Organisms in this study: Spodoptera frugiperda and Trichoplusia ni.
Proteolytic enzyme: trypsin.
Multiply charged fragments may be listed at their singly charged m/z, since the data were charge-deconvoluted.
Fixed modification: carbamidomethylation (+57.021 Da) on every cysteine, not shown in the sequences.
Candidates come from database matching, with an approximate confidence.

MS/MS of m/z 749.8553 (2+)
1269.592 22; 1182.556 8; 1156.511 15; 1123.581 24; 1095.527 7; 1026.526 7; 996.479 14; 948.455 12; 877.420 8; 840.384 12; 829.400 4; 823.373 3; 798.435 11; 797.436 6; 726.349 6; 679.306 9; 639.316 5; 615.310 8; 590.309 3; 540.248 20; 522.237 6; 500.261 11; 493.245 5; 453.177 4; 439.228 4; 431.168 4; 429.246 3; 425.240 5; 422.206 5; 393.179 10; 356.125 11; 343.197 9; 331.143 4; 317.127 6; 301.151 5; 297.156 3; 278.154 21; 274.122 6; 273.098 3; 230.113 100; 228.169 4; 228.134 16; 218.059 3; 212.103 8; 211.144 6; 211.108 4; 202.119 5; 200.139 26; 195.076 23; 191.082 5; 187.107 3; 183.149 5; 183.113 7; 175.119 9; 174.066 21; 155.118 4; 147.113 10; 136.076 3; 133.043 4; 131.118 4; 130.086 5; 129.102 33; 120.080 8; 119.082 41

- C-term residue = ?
  K (lysine).

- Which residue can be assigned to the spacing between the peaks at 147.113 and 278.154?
  The spacing comes out at 131.041. That corresponds to methionine (M), residue mass 131.040.

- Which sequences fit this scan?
  TQICGVNSVFDMK, very high, 99%

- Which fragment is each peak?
  120.08: F immonium
129.10: y1-H2O
130.09: y1-NH3
133.04: C(cam) immonium
147.11: y1
187.11: internal SV
202.12: a2
212.10: b2-H2O
218.06: internal CG
230.11: b2
274.12: internal IC
278.15: y2
301.15: internal VNS
317.13: internal CGV
331.14: internal ICG
343.20: b3
393.18: y3
431.17: internal CGVN
522.24: y4-H2O
540.25: y4
639.32: y5
726.35: y6
840.38: y7
996.48: y9
1156.51: y10
1269.59: y11

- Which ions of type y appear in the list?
  y1, y2, y3, y4, y5, y6, y7, y9, y10 and y11.

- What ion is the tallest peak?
  The peak at m/z 230.113 belongs to b2, i.e. the first 2 residues (TQ), charge 1+.